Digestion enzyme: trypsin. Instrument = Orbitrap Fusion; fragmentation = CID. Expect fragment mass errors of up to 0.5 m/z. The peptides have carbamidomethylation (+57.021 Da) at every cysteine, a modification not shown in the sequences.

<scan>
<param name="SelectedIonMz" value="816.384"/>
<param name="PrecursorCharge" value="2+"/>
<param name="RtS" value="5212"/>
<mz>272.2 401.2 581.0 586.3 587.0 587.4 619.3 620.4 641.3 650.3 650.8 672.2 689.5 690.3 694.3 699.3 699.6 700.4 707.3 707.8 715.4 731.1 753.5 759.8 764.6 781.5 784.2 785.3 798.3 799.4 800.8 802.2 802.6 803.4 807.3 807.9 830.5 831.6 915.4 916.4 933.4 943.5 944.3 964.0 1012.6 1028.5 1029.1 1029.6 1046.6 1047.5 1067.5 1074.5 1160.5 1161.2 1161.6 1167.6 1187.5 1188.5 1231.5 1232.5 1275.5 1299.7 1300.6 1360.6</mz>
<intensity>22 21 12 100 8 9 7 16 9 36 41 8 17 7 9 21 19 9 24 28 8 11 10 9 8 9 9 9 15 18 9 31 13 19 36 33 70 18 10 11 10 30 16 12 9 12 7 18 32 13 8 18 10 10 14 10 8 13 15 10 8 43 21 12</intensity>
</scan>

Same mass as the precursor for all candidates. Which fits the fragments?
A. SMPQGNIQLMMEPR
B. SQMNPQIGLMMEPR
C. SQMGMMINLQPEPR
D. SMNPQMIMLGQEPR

Answer: D (SMNPQMIMLGQEPR).

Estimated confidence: almost certain, 99%
Fragment assignments: {"272.2": "y2", "401.2": "y3", "586.3": "y5", "699.3": "y6", "830.5": "y7", "943.5": "y8", "1074.5": "y9", "1299.7": "y11", "650.3": "y11^2", "707.3": "y12^2", "802.2": "b7", "933.4": "b8", "1046.6": "b9", "1231.5": "b11", "1360.6": "b12", "672.2": "b6-NH3", "915.4": "b8-H2O", "916.4": "b8-NH3", "1028.5": "b9-H2O", "807.3": "parent-H2O^2", "831.6": "y7 isotope", "944.3": "y8 isotope", "1047.5": "b9 isotope", "1232.5": "b11 isotope", "1300.6": "y11 isotope"}